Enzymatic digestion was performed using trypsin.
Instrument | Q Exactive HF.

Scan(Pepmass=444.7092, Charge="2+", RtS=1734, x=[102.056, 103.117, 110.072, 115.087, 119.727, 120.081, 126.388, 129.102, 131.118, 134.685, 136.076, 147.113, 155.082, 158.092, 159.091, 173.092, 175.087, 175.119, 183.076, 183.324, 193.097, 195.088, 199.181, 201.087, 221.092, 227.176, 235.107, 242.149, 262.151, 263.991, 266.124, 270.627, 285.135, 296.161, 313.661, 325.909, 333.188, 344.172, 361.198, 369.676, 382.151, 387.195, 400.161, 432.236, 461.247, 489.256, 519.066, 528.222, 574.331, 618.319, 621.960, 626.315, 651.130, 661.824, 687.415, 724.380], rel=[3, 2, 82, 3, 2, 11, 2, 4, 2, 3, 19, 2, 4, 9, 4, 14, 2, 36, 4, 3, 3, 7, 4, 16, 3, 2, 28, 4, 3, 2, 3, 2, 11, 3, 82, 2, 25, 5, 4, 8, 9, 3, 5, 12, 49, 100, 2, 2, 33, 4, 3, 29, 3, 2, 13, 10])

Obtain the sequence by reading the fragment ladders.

For the precursor at m/z 444.7092 in charge state 2+, the neutral mass is 887.404 Da.

y ions, from the C-terminus, starting at water plus a proton (19.018):
y1 175.119: +156.101 = R
y2 361.198: +186.079 = W
y3 432.236: +71.038 = A
y4 489.256: +57.020 = G
y5 626.315: +137.059 = H
The last y ion falls 262.10 short of MH+, which corresponds to a gap that may be D + F, or M + M (this step gives no order)

Reading from the N-terminal end, the b series starts at a proton (1.007):
b ion 400.161: +399.154 = a gap of unknown composition
b ion 528.222: +128.061 = a gap that may be Q, or A + G (this step gives no order)
From the end of the b ladder to the whole peptide (MH+, less water): 342.18 = a gap that may be R + W (this step gives no order)

Result: [262.10 Da]HGAWR, incomplete where a mass is shown.

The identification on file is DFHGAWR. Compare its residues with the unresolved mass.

262.10 = DF (calculated 262.095)
Its calculated mass is 887.404 Da, and the precursor gives 887.404.

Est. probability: 99%
Annotated peaks:
m/z 175.119: y1+
m/z 361.198: y2+
m/z 432.236: y3+
m/z 489.256: y4+
m/z 626.315: y5+
m/z 313.661: y5++
m/z 387.195: y6++
m/z 400.161: b3+
m/z 528.222: b5+
m/z 158.092: y1-NH3+
m/z 344.172: y2-NH3+
m/z 382.151: b3-H2O+
m/z 235.107: a2+
m/z 195.088: HG internal
m/z 266.124: HGA internal
m/z 285.135: FH internal
m/z 110.072: H immonium
m/z 120.081: F immonium
m/z 159.091: W immonium